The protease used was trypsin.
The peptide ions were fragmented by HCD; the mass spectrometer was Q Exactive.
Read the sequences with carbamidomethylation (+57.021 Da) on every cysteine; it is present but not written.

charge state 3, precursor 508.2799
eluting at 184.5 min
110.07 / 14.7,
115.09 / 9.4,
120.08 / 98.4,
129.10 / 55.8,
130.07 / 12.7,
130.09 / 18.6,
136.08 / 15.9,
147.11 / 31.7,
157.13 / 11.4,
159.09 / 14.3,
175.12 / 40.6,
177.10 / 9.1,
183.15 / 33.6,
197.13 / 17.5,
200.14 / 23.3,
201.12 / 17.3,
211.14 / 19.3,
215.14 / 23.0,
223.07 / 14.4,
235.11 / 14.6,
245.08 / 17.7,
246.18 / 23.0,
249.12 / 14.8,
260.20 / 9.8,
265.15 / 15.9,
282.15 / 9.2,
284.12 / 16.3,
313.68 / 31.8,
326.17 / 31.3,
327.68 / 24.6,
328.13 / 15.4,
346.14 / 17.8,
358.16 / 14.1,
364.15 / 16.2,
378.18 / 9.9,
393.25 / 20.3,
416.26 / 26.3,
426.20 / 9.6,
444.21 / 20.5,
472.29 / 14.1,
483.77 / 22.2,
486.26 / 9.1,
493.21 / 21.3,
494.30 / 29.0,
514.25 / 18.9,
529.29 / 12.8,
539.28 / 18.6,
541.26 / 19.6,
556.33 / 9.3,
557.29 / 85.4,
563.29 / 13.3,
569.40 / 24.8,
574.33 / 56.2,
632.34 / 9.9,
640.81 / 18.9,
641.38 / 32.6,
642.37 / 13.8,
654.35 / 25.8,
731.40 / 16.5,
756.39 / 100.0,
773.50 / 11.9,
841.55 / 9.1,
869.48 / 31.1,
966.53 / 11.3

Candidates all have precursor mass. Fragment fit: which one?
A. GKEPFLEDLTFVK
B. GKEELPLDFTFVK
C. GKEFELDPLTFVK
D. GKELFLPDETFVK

B (GKEELPLDFTFVK).

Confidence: 0.99
Assignments:
120.08 → F immonium
129.10 → y1-H2O
130.09 → y1-NH3
147.11 → y1
183.15 → internal LP-CO
197.13 → y3(2+)
211.14 → internal LP
246.18 → y2
249.12 → internal FT
326.17 → internal PLD
327.68 → b6(2+)
346.14 → internal DFT-H2O
364.15 → internal DFT
393.25 → y3
426.20 → b4-H2O
444.21 → b4
483.77 → y8(2+)
494.30 → y4
539.28 → b5-H2O
557.29 → b5
654.35 → b6
756.39 → y6
869.48 → y7
966.53 → y8